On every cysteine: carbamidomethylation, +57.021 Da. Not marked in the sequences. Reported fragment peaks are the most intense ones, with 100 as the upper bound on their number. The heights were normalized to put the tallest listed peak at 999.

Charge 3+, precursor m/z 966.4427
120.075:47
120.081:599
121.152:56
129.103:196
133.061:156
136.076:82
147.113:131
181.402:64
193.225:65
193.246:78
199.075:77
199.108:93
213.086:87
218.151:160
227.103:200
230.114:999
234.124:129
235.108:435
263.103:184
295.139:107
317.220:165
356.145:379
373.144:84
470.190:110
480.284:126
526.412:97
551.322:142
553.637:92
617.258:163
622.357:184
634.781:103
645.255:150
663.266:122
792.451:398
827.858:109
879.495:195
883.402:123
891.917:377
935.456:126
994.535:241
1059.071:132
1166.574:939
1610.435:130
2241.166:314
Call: N[Deamidated]FETSTLSFSPEENFGDDSGLAAYVAK
Chance of being right: 90%
Modified residues: deamidation on N1
Chemical formula: C128H185N29O48
Monoisotopic mass: 2896.2927 Da
Precursor mass error: +4.7 ppm
Explained intensity: 60%
Backbone bonds with an ion: 11 of 26
Species: Homo sapiens
Explained peaks: F immonium (120.081), y1-H2O+ (129.103), Y immonium (136.076), y1+ (147.113), PE-CO internal (199.108), y2+ (218.151), PE internal (227.103), a2+ (235.108), b2+ (263.103), y3+ (317.220), PEE internal (356.145), PEEN internal (470.190), y4+ (480.284), y5+ (551.322), PEENF internal (617.258), y6+ (622.357), b6-H2O+ (663.266), y9+ (879.495), y17-NH3++ (883.402), y17++ (891.917), y10+ (994.535), y12+ (1166.574)

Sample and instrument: Species: Homo sapiens. Proteolytic enzyme: trypsin. Acquired with HCD fragmentation.